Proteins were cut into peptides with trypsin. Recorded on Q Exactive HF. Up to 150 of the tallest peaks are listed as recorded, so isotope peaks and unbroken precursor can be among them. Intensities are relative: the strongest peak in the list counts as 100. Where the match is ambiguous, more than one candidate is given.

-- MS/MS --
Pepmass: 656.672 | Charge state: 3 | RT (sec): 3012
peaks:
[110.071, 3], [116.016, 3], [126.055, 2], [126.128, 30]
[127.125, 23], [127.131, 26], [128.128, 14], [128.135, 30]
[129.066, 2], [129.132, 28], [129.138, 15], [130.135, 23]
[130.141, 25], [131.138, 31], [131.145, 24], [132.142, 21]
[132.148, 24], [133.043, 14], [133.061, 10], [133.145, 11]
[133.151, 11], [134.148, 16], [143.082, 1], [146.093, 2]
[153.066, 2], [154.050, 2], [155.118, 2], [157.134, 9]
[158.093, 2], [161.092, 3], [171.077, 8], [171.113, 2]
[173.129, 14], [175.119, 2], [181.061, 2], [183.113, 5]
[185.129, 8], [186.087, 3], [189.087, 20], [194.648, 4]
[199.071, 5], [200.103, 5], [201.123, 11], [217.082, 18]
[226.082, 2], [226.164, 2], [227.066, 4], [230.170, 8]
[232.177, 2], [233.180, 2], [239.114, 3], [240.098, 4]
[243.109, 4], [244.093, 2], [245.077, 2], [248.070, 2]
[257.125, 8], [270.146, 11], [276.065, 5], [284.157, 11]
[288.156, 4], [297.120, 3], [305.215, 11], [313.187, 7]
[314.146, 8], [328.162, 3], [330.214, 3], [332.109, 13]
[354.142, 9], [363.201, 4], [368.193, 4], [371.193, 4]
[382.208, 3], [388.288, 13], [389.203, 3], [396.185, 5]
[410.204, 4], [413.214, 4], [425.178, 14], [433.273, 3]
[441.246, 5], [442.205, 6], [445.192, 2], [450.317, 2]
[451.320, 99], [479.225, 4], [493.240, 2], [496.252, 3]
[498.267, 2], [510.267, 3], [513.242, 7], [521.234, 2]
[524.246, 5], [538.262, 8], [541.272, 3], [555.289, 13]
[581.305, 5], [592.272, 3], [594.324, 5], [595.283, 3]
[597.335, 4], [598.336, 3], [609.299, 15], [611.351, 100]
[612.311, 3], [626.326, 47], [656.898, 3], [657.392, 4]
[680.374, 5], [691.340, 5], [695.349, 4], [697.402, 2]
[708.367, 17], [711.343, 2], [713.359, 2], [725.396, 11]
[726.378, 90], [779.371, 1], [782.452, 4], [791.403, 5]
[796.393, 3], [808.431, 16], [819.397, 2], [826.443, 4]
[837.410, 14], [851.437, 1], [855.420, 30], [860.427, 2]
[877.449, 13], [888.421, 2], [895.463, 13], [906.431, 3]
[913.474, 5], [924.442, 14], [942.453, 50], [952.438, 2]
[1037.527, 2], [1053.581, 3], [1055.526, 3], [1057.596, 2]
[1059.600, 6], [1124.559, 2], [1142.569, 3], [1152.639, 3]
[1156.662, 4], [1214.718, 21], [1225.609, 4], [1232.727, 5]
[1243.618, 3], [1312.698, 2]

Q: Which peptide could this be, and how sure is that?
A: LAQQNAVTSLSEDC[Carbamidomethyl]K[TMTpro]
Reliability: 99%

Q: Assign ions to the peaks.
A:
  126.128 tag reporter
  127.125 tag reporter
  127.131 tag reporter
  128.128 tag reporter
  128.135 tag reporter
  129.132 tag reporter
  129.138 tag reporter
  130.135 tag reporter
  130.141 tag reporter
  131.138 tag reporter
  131.145 tag reporter
  132.142 tag reporter
  132.148 tag reporter
  133.043 imm(C(cam))
  133.145 tag reporter
  133.151 tag reporter
  134.148 tag reporter
  157.134 a2
  158.093 internal-NA-CO
  161.092 internal-TS-CO
  171.077 internal-TS-H2O
  171.113 internal-AV
  173.129 internal-VT-CO
  183.113 internal-VT-H2O
  185.129 b2
  186.087 internal-NA
  189.087 internal-TS
  199.071 internal-SE-H2O
  200.103 internal-AQ
  201.123 internal-VT
  217.082 internal-SE
  226.164 y1++
  227.066 internal-ED-H2O
  243.109 internal-QN
  245.077 internal-ED
  248.070 internal-DC[Carbamidomethyl]-CO
  257.125 internal-QQ
  270.146 internal-VTS-H2O
  276.065 internal-DC[Carbamidomethyl]
  288.156 internal-VTS
  305.215 cleaved tag
  313.187 b3
  314.146 internal-QNA
  328.162 internal-AQQ
  332.109 internal-SED
  389.203 internal-TSLS
  413.214 internal-QNAV
  441.246 b4
  442.205 internal-AQQN
  445.192 internal-LSED
  451.320 y1
  538.262 b5-NH3
  555.289 b5
  594.324 y2-NH3
  609.299 b6-NH3
  611.351 y2
  626.326 b6
  697.402 a7
  708.367 b7-NH3
  725.396 b7
  726.378 y3
  808.431 b8-H2O
  826.443 b8
  837.410 y4-H2O
  855.420 y4
  895.463 b9-H2O
  913.474 b9
  924.442 y5-H2O
  942.453 y5
  1037.527 y6-H2O
  1124.559 y7-H2O
  1142.569 y7
  1225.609 b12-NH3
  1243.618 y8